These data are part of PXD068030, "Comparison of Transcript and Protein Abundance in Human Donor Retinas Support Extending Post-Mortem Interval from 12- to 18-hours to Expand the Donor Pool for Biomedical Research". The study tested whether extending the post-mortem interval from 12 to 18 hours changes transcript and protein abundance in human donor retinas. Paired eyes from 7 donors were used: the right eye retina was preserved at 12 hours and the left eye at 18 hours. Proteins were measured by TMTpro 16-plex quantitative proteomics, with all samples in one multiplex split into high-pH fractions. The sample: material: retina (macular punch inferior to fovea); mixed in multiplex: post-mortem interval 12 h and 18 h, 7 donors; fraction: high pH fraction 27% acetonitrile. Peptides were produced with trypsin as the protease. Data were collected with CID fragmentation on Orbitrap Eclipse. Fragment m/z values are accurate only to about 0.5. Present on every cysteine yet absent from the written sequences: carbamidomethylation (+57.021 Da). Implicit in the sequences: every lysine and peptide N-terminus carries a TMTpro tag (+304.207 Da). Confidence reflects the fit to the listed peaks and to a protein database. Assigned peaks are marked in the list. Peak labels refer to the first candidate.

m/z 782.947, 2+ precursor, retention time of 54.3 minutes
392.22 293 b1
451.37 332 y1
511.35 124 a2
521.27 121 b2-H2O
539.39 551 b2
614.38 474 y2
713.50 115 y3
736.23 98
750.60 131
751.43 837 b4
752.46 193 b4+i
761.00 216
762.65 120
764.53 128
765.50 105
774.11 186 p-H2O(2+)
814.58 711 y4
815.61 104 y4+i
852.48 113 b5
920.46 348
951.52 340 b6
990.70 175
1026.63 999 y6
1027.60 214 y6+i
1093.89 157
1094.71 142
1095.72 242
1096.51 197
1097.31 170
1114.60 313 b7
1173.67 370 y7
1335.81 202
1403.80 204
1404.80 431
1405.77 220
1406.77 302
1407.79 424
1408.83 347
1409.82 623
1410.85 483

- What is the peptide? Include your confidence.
  SFPDTVYK, 0.99